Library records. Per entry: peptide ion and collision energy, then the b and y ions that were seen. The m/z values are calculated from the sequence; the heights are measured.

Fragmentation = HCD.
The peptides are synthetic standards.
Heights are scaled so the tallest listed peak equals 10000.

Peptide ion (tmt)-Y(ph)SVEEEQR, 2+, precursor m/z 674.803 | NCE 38
175.119; 7998 <y1> / 303.178; 10000 <y2> / 432.220; 4099 <y3> / 473.200; 2700 <b1> /
560.232; 2500 <b2> / 561.263; 3999 <y4> / 659.300; 5000 <b3> / 690.305; 1300 <y5> /
788.343; 6602 <b4> / 876.406; 2300 <y7> / 917.385; 6201 <b5> / 1046.428; 4700 <b6> /
1174.487; 2300 <b7>

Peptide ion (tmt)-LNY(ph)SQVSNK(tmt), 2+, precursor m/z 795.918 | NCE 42
343.254; 10000 <b1> / 376.276; 8398 <y1> / 457.297; 9502 <b2> / 490.319; 4299 <y2> /
577.351; 9600 <y3> / 676.419; 4199 <y4> / 700.327; 2900 <b3> / 787.359; 1801 <b4> /
891.510; 1899 <y6> / 915.417; 4199 <b5> / 1014.486; 1300 <b6> / 1215.561; 500 <b8> /
1248.582; 300 <y8>

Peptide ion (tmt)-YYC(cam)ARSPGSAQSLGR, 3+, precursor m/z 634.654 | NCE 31
175.119; 2856 <y1> / 436.733; 2856 <y9^2> / 472.237; 5713 <b5^2> / 515.753; 2856 <b6^2> /
671.824; 1428 <b10^2> / 716.328; 1428 <b3> / 735.854; 2856 <b11^2> / 755.365; 2856 <y14^2> /
775.406; 1428 <y8> / 779.370; 4285 <b12^2> / 835.912; 2856 <b13^2> / 864.422; 4285 <b14^2> /
872.458; 10000 <y9> / 959.490; 2856 <y10>

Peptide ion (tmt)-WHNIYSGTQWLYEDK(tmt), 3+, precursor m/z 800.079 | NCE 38
277.158; 1100 <b2^2> / 334.179; 7100 <b3^2> / 376.276; 10000 <y1> / 390.721; 4900 <b4^2> /
416.250; 1400 <b1> / 472.253; 1600 <b5^2> / 491.303; 3999 <y2> / 515.769; 1500 <b6^2> /
544.280; 1000 <b7^2> / 553.308; 2700 <b2> / 594.804; 1000 <b8^2> / 620.345; 4900 <y3> /
658.833; 1500 <b9^2> / 667.351; 3401 <b3> / 751.873; 600 <b10^2> / 780.435; 3000 <b4> /
783.409; 8301 <y4> / 896.493; 2600 <y5> / 943.499; 2000 <b5> / 1082.572; 1200 <y6> /
1188.600; 600 <b8> / 1316.658; 700 <b9>

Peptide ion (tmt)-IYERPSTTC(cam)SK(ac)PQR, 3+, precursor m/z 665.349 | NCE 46
175.119; 10000 <y1> / 200.619; 200 <y3^2> / 303.178; 600 <y2> / 343.254; 7700 <b1> /
396.234; 1100 <b4^2> / 400.230; 5698 <y3> / 444.761; 300 <b5^2> / 488.277; 300 <b6^2> /
506.318; 4399 <b2> / 570.336; 1300 <y4> / 589.324; 500 <b8^2> / 602.293; 100 <y10^2> /
635.360; 3401 <b3> / 657.368; 1899 <y5> / 669.340; 500 <b9^2> / 680.344; 500 <y11^2> /
712.856; 700 <b10^2> / 791.461; 200 <b4> / 797.908; 200 <b11^2> / 817.398; 1899 <y6> /
826.396; 300 <y13^2> / 918.446; 1700 <y7> / 1019.494; 800 <y8> / 1106.526; 1100 <y9> /
1203.579; 2800 <y10> / 1337.672; 200 <b9> / 1424.704; 200 <b10>

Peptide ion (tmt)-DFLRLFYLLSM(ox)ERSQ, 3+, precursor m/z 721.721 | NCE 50
147.076; 2700 <y1> / 234.108; 2900 <y2> / 345.197; 8101 <b1> / 381.229; 3301 <b4^2> /
390.210; 2000 <y3> / 437.771; 900 <b5^2> / 492.266; 10000 <b2> / 511.305; 2500 <b6^2> /
519.252; 1200 <y4> / 592.837; 3899 <b7^2> / 605.350; 3799 <b3> / 649.379; 2400 <b8^2> /
705.921; 500 <b9^2> / 749.437; 500 <b10^2> / 761.451; 400 <b4> / 1021.603; 400 <b6> /
1184.667; 500 <b7> / 1297.751; 400 <b8>